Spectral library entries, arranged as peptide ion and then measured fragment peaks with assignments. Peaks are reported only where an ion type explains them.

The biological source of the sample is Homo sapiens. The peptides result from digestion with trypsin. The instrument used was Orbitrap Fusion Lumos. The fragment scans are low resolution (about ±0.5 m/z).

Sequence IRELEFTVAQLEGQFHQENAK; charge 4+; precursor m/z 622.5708
129.0	100	y1-H2O
147.0	58	y1
200.0	61	y2-H2O or b3 2+
594.5	60	b10 2+ or y10 2+
641.3	92	b5
650.7	40	y11 2+ or b11 2+
726.1	57	y6
788.3	88	b6
1059.4	43	b9
Probability: 0.99

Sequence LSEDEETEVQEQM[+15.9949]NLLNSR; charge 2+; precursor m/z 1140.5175
173.1	41	a2
175.1	54	y1
201.2	43	b2
244.9	48	y2-NH3
312.0	33	b3-H2O
359.0	28	y3-NH3
376.0	44	y3
489.0	38	y4
574.0	28	b5
602.1	39	y5
846.2	28	y7-NH3
1120.4	29	y9
1248.3	100	y10
1347.4	35	y11
Probability: 0.99

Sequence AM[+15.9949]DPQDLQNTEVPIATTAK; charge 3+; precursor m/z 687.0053
129.1	48	y1-H2O
147.0	27	y1
201.0	28	y2-NH3 or b2-H2O
219.1	19	b2
319.2	32	y3
334.1	39	b3
420.1	22	y4
473.2	19	y5-H2O
491.1	21	y5
674.0	28	b6
701.3	100	y7
702.3	49	y7 M+1
800.4	23	y8
Probability: 0.99